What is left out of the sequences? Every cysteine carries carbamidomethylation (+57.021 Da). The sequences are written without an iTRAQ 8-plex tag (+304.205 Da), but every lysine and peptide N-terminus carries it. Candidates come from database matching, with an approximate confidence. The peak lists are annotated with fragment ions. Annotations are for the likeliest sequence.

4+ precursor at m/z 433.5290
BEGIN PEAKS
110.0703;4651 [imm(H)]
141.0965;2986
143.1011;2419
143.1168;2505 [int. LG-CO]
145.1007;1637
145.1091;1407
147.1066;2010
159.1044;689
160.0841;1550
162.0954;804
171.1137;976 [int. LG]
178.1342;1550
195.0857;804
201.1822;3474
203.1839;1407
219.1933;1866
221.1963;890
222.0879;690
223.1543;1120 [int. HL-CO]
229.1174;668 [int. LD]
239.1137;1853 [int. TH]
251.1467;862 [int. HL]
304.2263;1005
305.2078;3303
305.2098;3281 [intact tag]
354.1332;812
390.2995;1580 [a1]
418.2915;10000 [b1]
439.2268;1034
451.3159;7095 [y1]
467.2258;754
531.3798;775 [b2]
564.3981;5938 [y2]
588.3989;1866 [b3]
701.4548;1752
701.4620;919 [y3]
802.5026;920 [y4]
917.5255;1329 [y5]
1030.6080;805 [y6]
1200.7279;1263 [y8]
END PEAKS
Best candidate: ILGLLDTHLK
Probability: 99%
Theoretical neutral mass: 1730.0916 Da | Precursor error: -2.7 ppm | Share of listed intensity explained: 60% | Source protein: Elongation factor 1-gamma (Eef1g, Q9D8N0) | Protein positions: 138-147 | Protein's organism: Mus musculus | Observed mass: 1730.087 Da | Residues whose order the peaks leave open: none

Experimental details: The sample analysed here came from Mus musculus. Recorded for this sample: material: cultured fibroblast cells; time: 24 h treatment; medium: DMEM with 10% fetal bovine serum; mixed in run: normal NIH-3T3 and Ras-transformed NIH-3T3 cells treated with vehicle (DMSO), geldanamycin, PU-H71 or pochoxime A. Protease: trypsin. Run on TripleTOF 5600.